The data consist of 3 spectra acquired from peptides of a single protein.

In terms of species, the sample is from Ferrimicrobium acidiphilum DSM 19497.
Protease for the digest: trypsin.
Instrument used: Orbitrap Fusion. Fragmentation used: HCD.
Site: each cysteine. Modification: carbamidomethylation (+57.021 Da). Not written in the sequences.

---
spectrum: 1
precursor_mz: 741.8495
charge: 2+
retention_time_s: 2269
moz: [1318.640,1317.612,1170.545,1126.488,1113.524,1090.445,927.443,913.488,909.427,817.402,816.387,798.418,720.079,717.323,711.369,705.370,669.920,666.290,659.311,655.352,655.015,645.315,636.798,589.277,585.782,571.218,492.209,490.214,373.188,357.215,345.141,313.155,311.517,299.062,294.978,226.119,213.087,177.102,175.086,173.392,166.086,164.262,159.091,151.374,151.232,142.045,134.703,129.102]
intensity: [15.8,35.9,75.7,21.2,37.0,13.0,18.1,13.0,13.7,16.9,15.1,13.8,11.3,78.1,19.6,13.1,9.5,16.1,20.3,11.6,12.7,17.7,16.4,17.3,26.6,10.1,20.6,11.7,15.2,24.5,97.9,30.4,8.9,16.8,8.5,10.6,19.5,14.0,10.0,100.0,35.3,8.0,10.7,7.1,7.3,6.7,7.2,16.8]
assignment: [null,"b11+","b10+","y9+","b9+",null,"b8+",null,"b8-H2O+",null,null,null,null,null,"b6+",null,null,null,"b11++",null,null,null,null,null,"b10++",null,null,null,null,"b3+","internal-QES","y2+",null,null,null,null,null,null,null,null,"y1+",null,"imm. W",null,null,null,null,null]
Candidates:
#1 VKEPQESEWGFF - 99%

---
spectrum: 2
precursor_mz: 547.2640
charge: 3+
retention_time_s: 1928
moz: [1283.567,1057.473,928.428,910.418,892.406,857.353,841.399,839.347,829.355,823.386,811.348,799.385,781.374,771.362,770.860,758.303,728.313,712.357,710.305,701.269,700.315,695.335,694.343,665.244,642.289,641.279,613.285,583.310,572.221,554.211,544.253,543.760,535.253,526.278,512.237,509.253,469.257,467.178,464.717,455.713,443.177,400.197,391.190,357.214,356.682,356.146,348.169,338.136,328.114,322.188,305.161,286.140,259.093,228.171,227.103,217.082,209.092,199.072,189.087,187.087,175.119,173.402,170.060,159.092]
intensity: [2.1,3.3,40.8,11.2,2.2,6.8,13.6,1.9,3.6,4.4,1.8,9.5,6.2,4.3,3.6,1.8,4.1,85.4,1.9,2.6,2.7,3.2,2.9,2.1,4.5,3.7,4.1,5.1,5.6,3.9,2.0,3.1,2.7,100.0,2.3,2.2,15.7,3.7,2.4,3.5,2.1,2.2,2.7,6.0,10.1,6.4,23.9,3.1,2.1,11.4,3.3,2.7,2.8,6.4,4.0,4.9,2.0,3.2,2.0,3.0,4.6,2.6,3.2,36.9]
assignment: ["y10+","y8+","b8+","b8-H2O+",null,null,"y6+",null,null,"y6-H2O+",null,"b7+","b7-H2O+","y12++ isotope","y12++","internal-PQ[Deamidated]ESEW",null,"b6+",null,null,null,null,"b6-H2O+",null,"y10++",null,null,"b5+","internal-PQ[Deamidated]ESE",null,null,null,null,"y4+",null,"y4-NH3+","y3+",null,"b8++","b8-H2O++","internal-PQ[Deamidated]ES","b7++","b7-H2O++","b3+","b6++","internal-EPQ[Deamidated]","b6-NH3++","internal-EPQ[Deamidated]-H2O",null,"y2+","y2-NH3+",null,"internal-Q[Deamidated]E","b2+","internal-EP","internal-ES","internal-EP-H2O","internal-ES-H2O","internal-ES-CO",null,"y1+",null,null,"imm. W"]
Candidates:
#1 VKEPQ[Deamidated]ESEWGFFR - 95%

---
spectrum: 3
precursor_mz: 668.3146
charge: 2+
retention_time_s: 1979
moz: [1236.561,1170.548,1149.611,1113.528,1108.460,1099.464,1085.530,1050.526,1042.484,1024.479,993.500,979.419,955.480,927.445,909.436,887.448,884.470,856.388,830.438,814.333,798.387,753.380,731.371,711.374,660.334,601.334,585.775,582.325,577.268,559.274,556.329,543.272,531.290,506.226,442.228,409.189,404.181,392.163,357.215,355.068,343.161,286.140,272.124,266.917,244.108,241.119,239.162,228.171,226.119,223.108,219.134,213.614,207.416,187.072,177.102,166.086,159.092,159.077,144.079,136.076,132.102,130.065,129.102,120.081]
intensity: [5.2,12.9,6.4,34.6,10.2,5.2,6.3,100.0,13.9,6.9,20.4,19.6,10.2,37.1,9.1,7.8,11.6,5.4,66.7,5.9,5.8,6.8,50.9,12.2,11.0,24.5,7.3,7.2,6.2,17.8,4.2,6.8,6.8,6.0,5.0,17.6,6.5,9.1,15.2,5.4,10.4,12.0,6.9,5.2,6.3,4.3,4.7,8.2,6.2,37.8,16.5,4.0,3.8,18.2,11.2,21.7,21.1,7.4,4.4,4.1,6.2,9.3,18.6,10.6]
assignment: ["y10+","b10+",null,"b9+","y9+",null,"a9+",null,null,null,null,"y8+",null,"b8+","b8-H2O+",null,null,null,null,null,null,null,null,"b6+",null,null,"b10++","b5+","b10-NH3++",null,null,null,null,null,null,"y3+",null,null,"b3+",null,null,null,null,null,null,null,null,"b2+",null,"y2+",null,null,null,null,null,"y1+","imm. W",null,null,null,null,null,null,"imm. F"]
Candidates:
#1 VKEPQESEWGF - 99%

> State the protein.
Alanine dehydrogenase 1 (ald, A0A0D8FYF4).

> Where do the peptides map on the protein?
VKEPQESEWGF (75-85), VKEPQESEWGFF (75-86), VKEPQESEWGFFR (75-87).

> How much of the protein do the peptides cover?
The peptides include 13 of the 351 residues of the protein (4%).